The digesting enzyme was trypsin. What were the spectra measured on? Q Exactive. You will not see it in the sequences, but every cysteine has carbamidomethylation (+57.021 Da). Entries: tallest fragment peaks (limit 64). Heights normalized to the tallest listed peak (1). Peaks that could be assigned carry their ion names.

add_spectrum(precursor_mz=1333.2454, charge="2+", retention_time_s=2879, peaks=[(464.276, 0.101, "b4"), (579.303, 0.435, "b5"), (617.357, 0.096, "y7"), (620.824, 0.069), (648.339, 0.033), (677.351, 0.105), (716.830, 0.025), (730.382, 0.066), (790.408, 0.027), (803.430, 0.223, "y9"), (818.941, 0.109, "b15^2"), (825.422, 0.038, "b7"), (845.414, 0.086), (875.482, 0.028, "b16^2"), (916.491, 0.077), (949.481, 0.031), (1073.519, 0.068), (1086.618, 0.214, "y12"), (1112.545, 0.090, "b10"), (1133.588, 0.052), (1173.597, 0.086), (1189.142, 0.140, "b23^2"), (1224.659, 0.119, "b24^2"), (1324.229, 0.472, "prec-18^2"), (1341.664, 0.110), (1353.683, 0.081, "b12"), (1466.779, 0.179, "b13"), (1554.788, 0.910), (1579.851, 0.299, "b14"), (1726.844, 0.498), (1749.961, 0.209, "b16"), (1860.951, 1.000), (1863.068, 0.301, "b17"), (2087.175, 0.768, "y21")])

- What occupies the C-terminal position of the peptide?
  Lysine [K].

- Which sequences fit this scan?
  RLGHN[+0.9840]FVGTEQILLGLIGEGTGIAAK (secure)